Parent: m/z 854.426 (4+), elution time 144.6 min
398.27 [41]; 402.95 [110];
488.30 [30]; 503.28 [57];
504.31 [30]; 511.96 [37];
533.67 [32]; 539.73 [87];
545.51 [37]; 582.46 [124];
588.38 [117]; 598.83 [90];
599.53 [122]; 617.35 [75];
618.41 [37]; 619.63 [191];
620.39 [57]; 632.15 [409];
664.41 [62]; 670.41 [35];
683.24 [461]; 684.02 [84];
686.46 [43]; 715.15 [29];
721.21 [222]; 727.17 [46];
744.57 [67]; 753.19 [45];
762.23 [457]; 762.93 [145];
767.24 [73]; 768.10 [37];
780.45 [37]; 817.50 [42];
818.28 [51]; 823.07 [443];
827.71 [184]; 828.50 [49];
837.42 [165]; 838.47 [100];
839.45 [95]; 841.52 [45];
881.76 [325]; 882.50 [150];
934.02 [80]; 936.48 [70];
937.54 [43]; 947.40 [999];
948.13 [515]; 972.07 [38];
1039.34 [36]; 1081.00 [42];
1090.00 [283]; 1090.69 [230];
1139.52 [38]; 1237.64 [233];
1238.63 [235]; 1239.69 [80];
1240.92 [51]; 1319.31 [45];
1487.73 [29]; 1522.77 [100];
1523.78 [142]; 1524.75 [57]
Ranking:
* [+229.1629]-RPSYAPPPTPAPATQMPSTPGFVGYNPYSH: good
Modified residues: a TMT 6/10/11-plex tag on the N-terminus | Molecular formula: C154[13C]4H229N38[15N]O44S | Calculated mass: 3413.6706 Da | Intensity explained: 50% | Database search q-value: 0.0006 | Protein match: SWI/SNF-related matrix-associated actin-dependent regulator of chromatin subfamily E member 1 (SMARCE1, Q969G3) | Position in protein: 4-33 | Taxon: Homo sapiens | Peptide ends: one end was not made by the enzyme
Fragment matches: 503.28 y4, 617.35 y5, 780.45 y6, 837.42 y7, 936.48 y8, 1237.64 y11, 619.63 y11^2, 1522.77 y14, 827.71 y15^2, 402.95 b5^2, 598.83 b9^2, 683.24 b11^2, 817.50 b14^2, 881.76 b15^2, 947.40 b16^2, 1039.34 b18^2, 1090.00 b19^2, 882.50 y16-H2O^2, 762.23 y14^2 or y6-H2O, 618.41 y5 iso1, 838.47 y7 iso1, 937.54 y8 iso1

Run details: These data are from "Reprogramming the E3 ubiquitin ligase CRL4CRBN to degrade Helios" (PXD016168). The sample originates from Homo sapiens. Recorded for this sample: run type: fraction series; strain: Jurkat; material: cells; health: T-cell acute lymphoblastic leukemia cell line; time: 4 hours; tmt channels: vehicle (DMSO) x3, ALV1 1 µM, ALV2 1 µM; fraction: 20. Enzymatic digestion was performed using trypsin. The instrument in this experiment was Orbitrap Fusion Lumos; ions were fragmented by CID. Fragments were measured at unit resolution, so match them within 0.5 m/z.